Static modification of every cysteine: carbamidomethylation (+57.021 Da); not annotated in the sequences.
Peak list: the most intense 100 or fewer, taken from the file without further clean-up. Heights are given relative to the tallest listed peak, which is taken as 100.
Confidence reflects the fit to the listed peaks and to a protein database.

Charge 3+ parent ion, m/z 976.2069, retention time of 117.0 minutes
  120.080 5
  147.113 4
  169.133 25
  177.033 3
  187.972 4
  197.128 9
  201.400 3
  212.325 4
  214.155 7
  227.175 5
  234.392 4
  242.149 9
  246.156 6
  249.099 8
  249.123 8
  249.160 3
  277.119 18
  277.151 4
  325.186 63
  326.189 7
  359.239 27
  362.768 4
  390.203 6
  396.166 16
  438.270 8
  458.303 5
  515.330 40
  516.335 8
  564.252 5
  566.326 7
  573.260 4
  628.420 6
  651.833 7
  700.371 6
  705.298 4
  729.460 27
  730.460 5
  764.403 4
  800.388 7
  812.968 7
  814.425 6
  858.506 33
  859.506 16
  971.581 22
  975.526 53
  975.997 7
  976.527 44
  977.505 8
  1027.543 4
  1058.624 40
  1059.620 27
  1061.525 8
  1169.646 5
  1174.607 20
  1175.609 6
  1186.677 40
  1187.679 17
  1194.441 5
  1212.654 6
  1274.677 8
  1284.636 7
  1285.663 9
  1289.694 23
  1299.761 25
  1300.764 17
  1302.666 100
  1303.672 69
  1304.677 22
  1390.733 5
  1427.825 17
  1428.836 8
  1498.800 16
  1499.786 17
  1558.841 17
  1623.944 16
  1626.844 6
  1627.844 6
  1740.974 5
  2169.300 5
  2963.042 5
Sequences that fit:
* EFLLTGREDLQPVQIQSLETLGVLAR via the M+1 peak - probable
Mods: none
Calculated monoisotopic mass: 2924.5971 Da
Organism: Homo sapiens
Residues whose order the peaks leave open: E1-F2, L4-D9, A25-R26
What each peak is:
120.080 → immonium F
169.133 → internal PV-CO
197.128 → internal PV
214.155 → internal LQ-CO
227.175 → internal LL
242.149 → internal LQ
246.156 → y2
249.123 → a2
277.119 → b2
325.186 → internal QPV
326.189 → internal QPV isotope
359.239 → y3
390.203 → b3
438.270 → internal LQPV
458.303 → y4
515.330 → y5
516.335 → y5 isotope
566.326 → internal PVQIQ
628.420 → y6
651.833 → b11++
700.371 → b12++
729.460 → y7
730.460 → y7 isotope
858.506 → y8
859.506 → y8 isotope
971.581 → y9
1058.624 → y10
1059.620 → y10 isotope
1061.525 → b9
1169.646 → y11-NH3
1174.607 → b10
1175.609 → b10 isotope
1186.677 → y11
1187.679 → y11 isotope
1274.677 → a11
1299.761 → y12
1300.764 → y12 isotope
1302.666 → b11
1303.672 → b11 isotope
1304.677 → b11 2nd isotope
1427.825 → y13
1428.836 → y13 isotope
1498.800 → b13
1623.944 → y15
1626.844 → b14
1627.844 → b14 isotope

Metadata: Sample: Homo sapiens. Sample details: strain: HEK293; material: cells; method: affinity purification LC-MS/MS, Q Exactive. The protease here was trypsin. Fragmentation was done with HCD.